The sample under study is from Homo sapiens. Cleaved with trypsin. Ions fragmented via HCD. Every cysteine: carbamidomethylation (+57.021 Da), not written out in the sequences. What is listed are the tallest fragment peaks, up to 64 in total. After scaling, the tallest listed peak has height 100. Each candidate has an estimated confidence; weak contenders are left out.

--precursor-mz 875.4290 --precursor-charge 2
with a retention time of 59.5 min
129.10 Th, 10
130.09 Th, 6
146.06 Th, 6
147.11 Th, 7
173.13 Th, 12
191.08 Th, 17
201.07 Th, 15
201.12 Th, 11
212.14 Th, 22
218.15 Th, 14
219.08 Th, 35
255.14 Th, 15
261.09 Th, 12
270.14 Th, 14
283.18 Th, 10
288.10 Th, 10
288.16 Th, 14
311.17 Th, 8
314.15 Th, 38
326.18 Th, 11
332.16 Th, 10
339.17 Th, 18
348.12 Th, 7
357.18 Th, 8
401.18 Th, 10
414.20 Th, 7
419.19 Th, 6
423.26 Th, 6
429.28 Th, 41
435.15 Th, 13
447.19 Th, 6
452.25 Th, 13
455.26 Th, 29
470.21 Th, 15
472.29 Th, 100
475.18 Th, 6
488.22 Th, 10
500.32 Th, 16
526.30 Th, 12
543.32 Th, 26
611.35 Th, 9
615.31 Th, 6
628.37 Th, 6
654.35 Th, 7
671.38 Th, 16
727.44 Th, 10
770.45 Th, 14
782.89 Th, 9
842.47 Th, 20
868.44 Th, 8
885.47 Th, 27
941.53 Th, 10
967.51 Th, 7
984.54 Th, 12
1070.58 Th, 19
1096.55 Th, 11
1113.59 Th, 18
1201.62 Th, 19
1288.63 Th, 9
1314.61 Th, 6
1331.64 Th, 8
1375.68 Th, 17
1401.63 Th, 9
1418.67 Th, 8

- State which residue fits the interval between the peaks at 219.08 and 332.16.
  They sit 113.08 apart, and that matches leucine or isoleucine (L/I) (residue mass 113.08).

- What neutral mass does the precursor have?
  (m/z − 1.00728) × 2 = 1748.843 Da.

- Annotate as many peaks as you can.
  129.10 y1-H2O
130.09 y1-NH3
147.11 y1
191.08 a2
201.07 b2-H2O
201.12 y2-NH3
218.15 y2
219.08 b2
255.14 internal-PR[+0.9840]
261.09 internal-ME
270.14 internal-SLS-H2O
288.16 internal-SLS
314.15 b3-H2O
326.18 internal-APR[+0.9840]
332.16 b3
348.12 internal-SME
401.18 b4-H2O
414.20 internal-DVQA
419.19 b4
435.15 internal-SSME
447.19 internal-SMEV
455.26 y4-NH3
472.29 y4
475.18 internal-MEVD
488.22 b5-H2O
526.30 y5-NH3
543.32 y5
654.35 y6-NH3
671.38 y6
770.45 y7
868.44 y8-NH3
885.47 y8
984.54 y9
1113.59 y10

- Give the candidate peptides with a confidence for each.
  #1 MSLSSMEVDVQAPR[+0.9840]AK	99%

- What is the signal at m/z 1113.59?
  m/z 1113.59: y10, the last 10 residues (EVDVQAPRAK), charge 1+.

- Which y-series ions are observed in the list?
  y1, y2, y4, y5, y6, y7, y8, y9 and y10.